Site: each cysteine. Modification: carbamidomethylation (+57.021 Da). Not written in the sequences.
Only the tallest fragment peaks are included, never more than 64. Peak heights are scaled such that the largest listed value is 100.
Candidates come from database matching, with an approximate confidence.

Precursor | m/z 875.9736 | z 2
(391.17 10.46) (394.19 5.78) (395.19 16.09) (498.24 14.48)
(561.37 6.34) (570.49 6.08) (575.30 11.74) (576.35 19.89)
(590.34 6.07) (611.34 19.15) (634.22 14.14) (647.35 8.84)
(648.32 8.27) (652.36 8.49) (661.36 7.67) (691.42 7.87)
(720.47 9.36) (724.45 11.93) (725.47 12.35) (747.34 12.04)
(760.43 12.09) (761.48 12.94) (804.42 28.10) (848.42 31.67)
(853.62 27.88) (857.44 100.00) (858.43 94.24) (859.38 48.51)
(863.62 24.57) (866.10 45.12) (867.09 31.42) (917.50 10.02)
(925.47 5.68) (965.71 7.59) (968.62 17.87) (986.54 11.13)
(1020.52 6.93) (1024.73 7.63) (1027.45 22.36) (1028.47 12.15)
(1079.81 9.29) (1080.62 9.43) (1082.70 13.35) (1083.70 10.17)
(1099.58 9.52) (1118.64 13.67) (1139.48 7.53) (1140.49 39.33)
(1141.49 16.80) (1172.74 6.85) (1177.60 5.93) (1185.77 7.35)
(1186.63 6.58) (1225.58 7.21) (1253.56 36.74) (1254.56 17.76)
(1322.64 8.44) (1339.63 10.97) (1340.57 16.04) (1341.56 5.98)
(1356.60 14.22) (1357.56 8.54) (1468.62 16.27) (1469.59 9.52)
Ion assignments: 498.24 [y4], 611.34 [y5], 724.45 [y6], 986.54 [y8], 1099.58 [y9], 1356.60 [y11], 395.19 [b3], 652.36 [b5], 1027.45 [b8], 1140.49 [b9], 1253.56 [b10], 1340.57 [b11], 1468.62 [b12], 394.19 [y3-NH3], 1339.63 [y11-NH3], 634.22 [b5-H2O], 747.34 [b6-H2O], 1322.64 [b11-H2O], 1225.58 [a10], 1028.47 [b8 M+1], 1141.49 [b9 M+1], 1254.56 [b10 M+1], 1341.56 [b11 M+1], 1357.56 [y11 M+1], 1469.59 [b12 M+1]
Proposed peptides:
  R[Label:13C(6)15N(4)]LDQELDFILSQQK[Label:13C(6)15N(2)] | 99%
Theoretical neutral mass: 1749.9380 Da
Share of listed intensity explained: 34%
Bonds covered: 8 of 13
Protein match: Nuclear pore glycoprotein p62 (NUP62, P37198)
Organism: Homo sapiens
Residues the ladder does not order: R1-D3, Q4-E5, D7-F8, Q13-K14

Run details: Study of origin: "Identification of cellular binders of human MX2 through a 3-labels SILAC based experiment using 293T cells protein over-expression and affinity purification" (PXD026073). Organism of origin: Homo sapiens. The sample: strain: 293T; material: cell lysate; extract: streptavidin affinity purification. The peptides result from digestion with trypsin. The instrument was LTQ Orbitrap Velos. Fragment tolerance: 0.5 m/z.